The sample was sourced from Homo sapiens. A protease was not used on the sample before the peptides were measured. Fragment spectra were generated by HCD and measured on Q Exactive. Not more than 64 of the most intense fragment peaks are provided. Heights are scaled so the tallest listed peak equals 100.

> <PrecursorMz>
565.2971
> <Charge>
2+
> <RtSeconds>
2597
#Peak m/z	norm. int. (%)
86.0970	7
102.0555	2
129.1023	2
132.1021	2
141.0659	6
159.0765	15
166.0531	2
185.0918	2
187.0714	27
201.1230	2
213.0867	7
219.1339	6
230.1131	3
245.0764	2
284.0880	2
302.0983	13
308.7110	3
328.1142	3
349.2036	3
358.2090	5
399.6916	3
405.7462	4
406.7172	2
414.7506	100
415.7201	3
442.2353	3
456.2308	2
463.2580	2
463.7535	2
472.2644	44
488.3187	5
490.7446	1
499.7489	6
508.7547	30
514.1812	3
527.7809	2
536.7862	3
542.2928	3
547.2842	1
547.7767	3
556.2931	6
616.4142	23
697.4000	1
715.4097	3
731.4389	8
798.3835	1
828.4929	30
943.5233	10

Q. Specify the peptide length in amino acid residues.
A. 10 residues long.

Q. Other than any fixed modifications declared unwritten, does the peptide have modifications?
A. No, none.

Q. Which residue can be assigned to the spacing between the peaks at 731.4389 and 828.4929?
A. Gap 97.0540: proline (P), residue mass 97.0528.

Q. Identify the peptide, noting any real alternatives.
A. GEDPDKRISI (99%)

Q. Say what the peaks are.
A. 414.75 y7^2 | 472.26 y8^2 | 828.49 y7 | 187.07 b2 | 616.41 y5 | 159.08 a2 | 302.10 b3 | 943.52 y8 | 731.44 y6 | 213.09 int DP | 86.10 Imm-L/I | 556.29 precursor-H2O^2 | 219.13 y2 | 499.75 b9^2 | 488.32 y4 | 405.75 y7-H2O^2 | 399.69 b7^2 | 536.79 y9^2 | 328.11 int DPD | 514.18 b5 | 308.71 y5^2 | 463.75 y8-NH3^2 | 463.26 y8-H2O^2 | 132.10 y1 | 102.06 Imm-E | 456.23 b8^2 | 245.08 int ED | 527.78 y9-H2O^2 | 284.09 b3-H2O | 201.12 y2-H2O | 185.09 int DP-CO | 490.74 b9-H2O^2 | 697.40 int PDKRIS

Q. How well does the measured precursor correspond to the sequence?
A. The calculated m/z is 565.2960, so the error is +1.9 ppm.

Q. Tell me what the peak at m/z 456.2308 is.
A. The annotation at m/z 456.2308 is b8^2, which stands for the first 8 residues (GEDPDKRI), charge 2+.